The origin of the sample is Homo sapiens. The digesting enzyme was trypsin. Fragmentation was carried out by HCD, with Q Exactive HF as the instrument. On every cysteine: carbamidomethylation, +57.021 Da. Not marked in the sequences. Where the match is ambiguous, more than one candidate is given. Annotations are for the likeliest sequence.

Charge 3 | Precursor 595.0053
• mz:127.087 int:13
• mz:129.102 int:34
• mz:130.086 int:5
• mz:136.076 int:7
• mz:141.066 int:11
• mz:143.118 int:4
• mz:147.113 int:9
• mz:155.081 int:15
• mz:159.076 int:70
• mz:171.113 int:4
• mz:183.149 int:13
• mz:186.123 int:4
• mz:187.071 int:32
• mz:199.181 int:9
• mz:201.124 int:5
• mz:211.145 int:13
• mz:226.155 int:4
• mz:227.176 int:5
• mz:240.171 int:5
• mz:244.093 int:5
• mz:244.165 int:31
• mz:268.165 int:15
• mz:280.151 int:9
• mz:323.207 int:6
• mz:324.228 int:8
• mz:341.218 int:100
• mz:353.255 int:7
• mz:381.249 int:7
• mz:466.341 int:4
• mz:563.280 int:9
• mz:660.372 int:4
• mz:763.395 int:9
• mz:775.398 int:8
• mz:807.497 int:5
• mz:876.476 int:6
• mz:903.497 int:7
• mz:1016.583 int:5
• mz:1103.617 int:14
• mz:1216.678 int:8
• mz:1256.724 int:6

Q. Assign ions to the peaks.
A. 147.113 [y1] | 244.165 [y2] | 341.218 [y3] | 171.113 [y3 2+] | 660.372 [y6] | 775.398 [y7] | 903.497 [y8] | 1016.583 [y9] | 1103.617 [y10] | 187.071 [b2] | 244.093 [b3] | 129.102 [y1-H2O] | 130.086 [y1-NH3] | 226.155 [y2-H2O] | 323.207 [y3-H2O] | 159.076 [a2] | 127.087 [int. GP-CO] | 155.081 [int. GP] | 183.149 [int. PL-CO] | 199.181 [int. LL-CO] | 201.124 [int. IS] | 211.145 [int. PL] | 227.176 [int. LL] | 268.165 [int. GPL] | 324.228 [int. PLL] | 381.249 [int. GPLL] | 136.076 [imm(Y)]

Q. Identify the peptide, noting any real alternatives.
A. DAGPLLISLKDGYVPPK 99%